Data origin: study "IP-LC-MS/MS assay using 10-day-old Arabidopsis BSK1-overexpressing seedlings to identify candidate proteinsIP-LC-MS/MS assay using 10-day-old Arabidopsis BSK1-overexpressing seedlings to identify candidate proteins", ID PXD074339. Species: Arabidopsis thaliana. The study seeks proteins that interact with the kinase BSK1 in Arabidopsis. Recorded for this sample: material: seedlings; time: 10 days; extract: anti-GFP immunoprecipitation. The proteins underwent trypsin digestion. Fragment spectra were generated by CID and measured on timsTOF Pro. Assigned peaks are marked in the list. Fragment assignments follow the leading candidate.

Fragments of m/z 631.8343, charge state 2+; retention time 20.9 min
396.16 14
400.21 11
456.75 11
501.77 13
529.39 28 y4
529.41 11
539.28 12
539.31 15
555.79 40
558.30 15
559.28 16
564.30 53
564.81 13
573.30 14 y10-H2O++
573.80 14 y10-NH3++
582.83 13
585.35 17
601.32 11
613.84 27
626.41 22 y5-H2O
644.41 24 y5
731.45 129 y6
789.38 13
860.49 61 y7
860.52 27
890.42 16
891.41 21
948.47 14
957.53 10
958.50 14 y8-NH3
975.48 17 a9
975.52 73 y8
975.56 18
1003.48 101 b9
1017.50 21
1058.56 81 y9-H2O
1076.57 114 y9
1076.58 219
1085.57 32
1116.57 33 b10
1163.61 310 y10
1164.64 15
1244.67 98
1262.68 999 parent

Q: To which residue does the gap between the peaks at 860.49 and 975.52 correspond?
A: Observed 115.03, residue mass 115.03, matched to aspartate (D).

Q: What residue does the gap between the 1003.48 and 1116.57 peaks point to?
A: The spacing of 113.09 matches leucine or isoleucine (L/I), whose residue mass is 113.08.

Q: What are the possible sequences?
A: VSTDESDRLLK
P(correct): 99%

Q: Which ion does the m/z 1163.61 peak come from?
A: mz=1163.61; ion=y10; description=the last 10 residues (STDESDRLLK), charge 1+

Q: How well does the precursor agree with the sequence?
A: The error is +2.1 ppm, given a calculated m/z of 631.8330.

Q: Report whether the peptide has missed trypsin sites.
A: 1; cleavage was missed after R8.

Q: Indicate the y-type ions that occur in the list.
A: y4, y5, y6, y7, y8, y9 and y10.